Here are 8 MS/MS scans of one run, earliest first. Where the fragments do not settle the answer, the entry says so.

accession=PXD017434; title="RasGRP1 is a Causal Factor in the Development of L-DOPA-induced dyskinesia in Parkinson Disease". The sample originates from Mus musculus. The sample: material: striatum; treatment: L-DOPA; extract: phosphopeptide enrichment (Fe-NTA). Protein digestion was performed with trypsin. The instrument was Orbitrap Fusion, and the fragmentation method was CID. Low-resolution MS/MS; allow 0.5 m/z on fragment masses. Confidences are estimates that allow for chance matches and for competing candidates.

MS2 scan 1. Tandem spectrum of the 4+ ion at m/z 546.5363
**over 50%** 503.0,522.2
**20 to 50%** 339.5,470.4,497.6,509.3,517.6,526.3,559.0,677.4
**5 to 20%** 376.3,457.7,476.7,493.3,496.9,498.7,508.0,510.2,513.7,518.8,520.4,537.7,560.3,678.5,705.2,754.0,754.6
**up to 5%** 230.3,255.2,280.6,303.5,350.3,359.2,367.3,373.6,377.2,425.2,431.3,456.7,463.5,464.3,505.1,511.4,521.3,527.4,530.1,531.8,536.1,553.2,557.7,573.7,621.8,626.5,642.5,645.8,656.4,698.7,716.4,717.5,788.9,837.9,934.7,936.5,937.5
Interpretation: [TMT6plex]-HAAPAPS[Phospho]AK[TMT6plex]SS[Phospho]PSK[TMT6plex]
Probability: 0.55
Next best: [TMT6plex]-HAAPAPSAK[TMT6plex]S[Phospho]S[Phospho]PSK[TMT6plex] (0.35); [TMT6plex]-HAAPAPS[Phospho]AK[TMT6plex]S[Phospho]SPSK[TMT6plex] (0.10)
The site of the modification is ambiguous.
Matched peaks, assuming the first: 376.3 (y1 +K[TMT6plex]), 560.3 (y3 +PS), 621.8 (y7^2), 754.0 (y9^2 +PS[Phospho]), 503.0 (y9^3), 837.9 (y11^2 +PA), 559.0 (y11^3), 367.3 (b1 +[TMT6plex]-H), 509.3 (b3 +AA), 677.4 (b5 +PA), 339.5 (b5^2), 716.4 (y5-H3PO4), 656.4 (y8-H3PO4^2), 705.2 (y8^2 or y9-H3PO4^2), 522.2 (p-H3PO4^4), 377.2 (y1+i), 510.2 (b3+i), 678.5 (b5+i), 717.5 (y5-H3PO4+i)

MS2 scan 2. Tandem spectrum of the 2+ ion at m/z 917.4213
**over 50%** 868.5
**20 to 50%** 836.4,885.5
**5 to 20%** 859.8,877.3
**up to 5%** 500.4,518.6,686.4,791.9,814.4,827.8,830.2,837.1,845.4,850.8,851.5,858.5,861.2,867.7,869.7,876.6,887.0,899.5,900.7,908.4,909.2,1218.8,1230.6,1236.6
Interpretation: [TMT6plex]-SNS[Phospho]WQGNM[Oxidation]GGNK[TMT6plex]
Probability: 0.50
Next best: [TMT6plex]-S[Phospho]NSWQGNM[Oxidation]GGNK[TMT6plex] (0.40)
The site of the modification is ambiguous.
Matched peaks, assuming the first: 1236.6 (y9), 500.4 (b3-H3PO4), 686.4 (b4-H3PO4), 814.4 (b5-H3PO4), 868.5 (p-H3PO4^2), 908.4 (p-H2O^2)

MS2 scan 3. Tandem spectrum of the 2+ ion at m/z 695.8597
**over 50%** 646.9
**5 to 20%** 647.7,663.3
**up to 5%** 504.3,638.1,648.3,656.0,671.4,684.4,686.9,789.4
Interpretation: [TMT6plex]-FGSQAS[Phospho]QK[TMT6plex]
Probability: 0.80
Next best: [TMT6plex]-FGS[Phospho]QASQK[TMT6plex] (0.10)
The site of the modification is ambiguous.
Matched peaks, assuming the first: 504.3 (y2 +QK[TMT6plex]), 671.4 (y3 +S[Phospho]), 789.4 (b6-H3PO4), 646.9 (p-H3PO4^2), 686.9 (p-H2O^2)

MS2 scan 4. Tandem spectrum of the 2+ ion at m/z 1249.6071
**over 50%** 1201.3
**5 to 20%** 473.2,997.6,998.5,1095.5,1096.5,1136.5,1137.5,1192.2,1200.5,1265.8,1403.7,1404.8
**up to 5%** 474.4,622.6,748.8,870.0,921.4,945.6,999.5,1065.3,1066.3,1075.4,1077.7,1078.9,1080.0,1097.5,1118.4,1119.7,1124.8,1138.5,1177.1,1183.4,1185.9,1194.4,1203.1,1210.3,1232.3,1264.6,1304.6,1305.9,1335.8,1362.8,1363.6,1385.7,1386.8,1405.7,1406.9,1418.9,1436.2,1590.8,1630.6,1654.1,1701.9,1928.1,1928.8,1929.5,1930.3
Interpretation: [TMT6plex]-AETSESSGSAPAVPEASAS[Phospho]PK[TMT6plex]
Probability: 0.75
Next best: [TMT6plex]-AETSESSGSAPAVPEAS[Phospho]ASPK[TMT6plex] (0.15)
The site of the modification is ambiguous.
Matched peaks, assuming the first: 473.2 (y2 +PK[TMT6plex]), 998.5 (y7), 1095.5 (y8 +P), 921.4 (b7), 1136.5 (b10 +GSA), 1304.6 (b12 +PA), 1403.7 (b13 +V), 997.6 (y8-H3PO4), 1264.6 (y11-H3PO4), 1118.4 (b10-H2O), 1385.7 (b13-H2O), 1928.1 (b19-H3PO4), 474.4 (y2+i), 999.5 (y7+i), 1386.8 (b13-H2O+i), 1404.8 (b13+i)

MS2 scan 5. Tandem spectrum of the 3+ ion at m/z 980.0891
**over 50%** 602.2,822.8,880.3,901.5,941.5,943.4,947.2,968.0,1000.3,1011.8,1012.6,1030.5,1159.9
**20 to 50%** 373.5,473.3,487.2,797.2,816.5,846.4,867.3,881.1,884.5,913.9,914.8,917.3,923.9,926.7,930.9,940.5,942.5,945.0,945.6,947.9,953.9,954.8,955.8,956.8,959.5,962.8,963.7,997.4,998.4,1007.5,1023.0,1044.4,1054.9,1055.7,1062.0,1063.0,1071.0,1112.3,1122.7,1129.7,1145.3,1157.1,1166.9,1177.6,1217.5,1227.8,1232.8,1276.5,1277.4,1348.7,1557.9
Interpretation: [TMT6plex]-SSC[Carbamidomethyl]SEYSPS[Phospho]PSLDSEAETLDGGPTR
Probability: 0.65
Next best: [TMT6plex]-SSC[Carbamidomethyl]SEYS[Phospho]PSPSLDSEAETLDGGPTR (0.10)
The site of the modification is ambiguous.
Matched peaks, assuming the first: 487.2 (y5), 602.2 (y6 +D), 816.5 (y8 +TL), 945.6 (y9 +E), 473.3 (y9^2), 1145.3 (y11 +EA), 1232.8 (y12 +S), 822.8 (y16^2), 954.8 (y18^2 +PS[Phospho]), 998.4 (y19^2 +S), 943.4 (b6), 1030.5 (b7 +S), 997.4 (b16^2), 1062.0 (b17^2 +E), 1112.3 (b18^2 +T), 1071.0 (y20-H2O^2), 1159.9 (b19-H2O^2), 1177.6 (b20-H3PO4^2), 1217.5 (b20-H2O^2), 947.2 (p-H3PO4^3)

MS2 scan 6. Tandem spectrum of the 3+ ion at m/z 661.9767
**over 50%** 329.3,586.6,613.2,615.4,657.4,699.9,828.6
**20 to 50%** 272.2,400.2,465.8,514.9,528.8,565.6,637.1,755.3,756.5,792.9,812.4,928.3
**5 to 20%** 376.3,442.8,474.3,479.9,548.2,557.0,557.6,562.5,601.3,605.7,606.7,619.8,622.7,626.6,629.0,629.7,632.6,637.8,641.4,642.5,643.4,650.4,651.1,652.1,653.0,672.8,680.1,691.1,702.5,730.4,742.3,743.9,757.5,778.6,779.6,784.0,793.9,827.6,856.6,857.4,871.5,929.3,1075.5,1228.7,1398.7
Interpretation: [TMT6plex]-SAT[Phospho]GEGPFGDVAWAGPR
Probability: 0.60
Next best: [TMT6plex]-S[Phospho]ATGEGPFGDVAWAGPR (0.40)
The site of the modification is ambiguous.
Matched peaks, assuming the first: 272.2 (y2 +PR), 329.3 (y3 +G), 400.2 (y4 +A), 657.4 (y6 +AW), 756.5 (y7 +V), 871.5 (y8 +D), 1075.5 (y10 +FG), 680.1 (y13^2 +EGP), 755.3 (b5), 812.4 (b6 +G), 528.8 (b8^2 +PF), 557.6 (b9^2 +G), 1228.7 (b10 +D), 1398.7 (b12 +VA), 699.9 (b12^2), 792.9 (b13^2 +W), 828.6 (b14^2 +A), 479.9 (b8-H3PO4^2), 548.2 (b9-H2O^2), 651.1 (b12-H3PO4^2), 691.1 (b12-H2O^2), 743.9 (b13-H3PO4^2), 784.0 (b13-H2O^2), 779.6 (b14-H3PO4^2), 856.6 (b16-H3PO4^2), 586.6 (y11^2 or y5), 615.4 (y12^2 or b11-H3PO4^2), 629.7 (p-H3PO4^3), 757.5 (y7+i)

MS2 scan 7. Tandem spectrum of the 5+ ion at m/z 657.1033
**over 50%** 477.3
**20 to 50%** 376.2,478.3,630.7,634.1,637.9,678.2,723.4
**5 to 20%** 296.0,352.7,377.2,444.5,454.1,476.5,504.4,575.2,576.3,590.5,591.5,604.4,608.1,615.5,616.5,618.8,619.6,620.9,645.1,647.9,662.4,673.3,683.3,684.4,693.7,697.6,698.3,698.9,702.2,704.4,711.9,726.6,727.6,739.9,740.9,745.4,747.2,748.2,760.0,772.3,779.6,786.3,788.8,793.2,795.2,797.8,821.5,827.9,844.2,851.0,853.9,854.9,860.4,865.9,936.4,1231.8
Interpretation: [TMT6plex]-DVMSDETNNEETES[Phospho]PSQEFVNITK[TMT6plex]
Probability: 0.65
Next best: [TMT6plex]-DVMSDETNNEET[Phospho]ESPSQEFVNITK[TMT6plex] (0.10); [TMT6plex]-DVMSDET[Phospho]NNEETESPSQEFVNITK[TMT6plex] (0.05)
The site of the modification is ambiguous.
Matched peaks, assuming the first: 376.2 (y1 +K[TMT6plex]), 477.3 (y2 +T), 590.5 (y3 +I), 704.4 (y4 +N), 352.7 (y4^2), 604.4 (y8^2), 647.9 (y9^2 +S), 575.2 (b3 +[TMT6plex]-DVM), 662.4 (b4 +S), 797.8 (b12^2), 788.8 (b12-H2O^2), 637.9 (p-H3PO4^5), 377.2 (y1+i), 478.3 (y2+i), 576.3 (b3+i)

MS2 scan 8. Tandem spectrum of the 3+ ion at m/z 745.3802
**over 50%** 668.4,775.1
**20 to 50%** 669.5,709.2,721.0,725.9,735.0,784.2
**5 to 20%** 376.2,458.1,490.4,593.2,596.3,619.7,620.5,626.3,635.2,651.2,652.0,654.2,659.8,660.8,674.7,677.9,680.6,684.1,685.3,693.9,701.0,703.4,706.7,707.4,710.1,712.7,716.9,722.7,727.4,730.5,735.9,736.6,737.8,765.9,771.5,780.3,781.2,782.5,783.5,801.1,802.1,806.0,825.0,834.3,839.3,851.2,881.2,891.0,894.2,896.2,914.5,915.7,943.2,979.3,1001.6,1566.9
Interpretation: [TMT6plex]-VSLSNALSS[Phospho]PTSLPPAAAGQG
Probability: 0.80
Next best: [TMT6plex]-VSLSNALSSPT[Phospho]SLPPAAAGQG (0.05)
The site of the modification is ambiguous.
Matched peaks, assuming the first: 668.4 (y8), 730.5 (b5), 914.5 (b7 +AL), 1001.6 (b8 +S), 684.1 (b11^2 +S[Phospho]PT), 727.4 (b12^2 +S), 1566.9 (b13 +L), 784.2 (b13^2), 881.2 (b15^2 +PP), 635.2 (b11-H3PO4^2), 735.0 (b13-H3PO4^2), 775.1 (b13-H2O^2), 943.2 (b17-H2O^2), 669.5 (y8+i)